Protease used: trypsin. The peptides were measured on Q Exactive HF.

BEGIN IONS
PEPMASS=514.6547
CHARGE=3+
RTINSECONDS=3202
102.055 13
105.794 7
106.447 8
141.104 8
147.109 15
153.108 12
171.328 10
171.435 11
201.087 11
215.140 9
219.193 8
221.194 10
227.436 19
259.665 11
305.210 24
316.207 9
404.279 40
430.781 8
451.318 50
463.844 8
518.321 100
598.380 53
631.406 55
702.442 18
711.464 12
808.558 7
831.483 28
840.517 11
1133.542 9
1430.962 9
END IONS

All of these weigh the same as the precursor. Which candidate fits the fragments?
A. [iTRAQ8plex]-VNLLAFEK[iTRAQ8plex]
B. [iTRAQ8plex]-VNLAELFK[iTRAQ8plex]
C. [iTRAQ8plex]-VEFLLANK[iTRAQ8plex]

Candidate B.

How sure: 99%
Fragment annotation: imm E = 102.055; AE internal = 201.087; cleaved tag = 305.210; b1+ = 404.279; y1+ = 451.318; b2+ = 518.321; y2+ = 598.380; b3+ = 631.406; b4+ = 702.442; y3+ = 711.464; b5+ = 831.483; y4+ = 840.517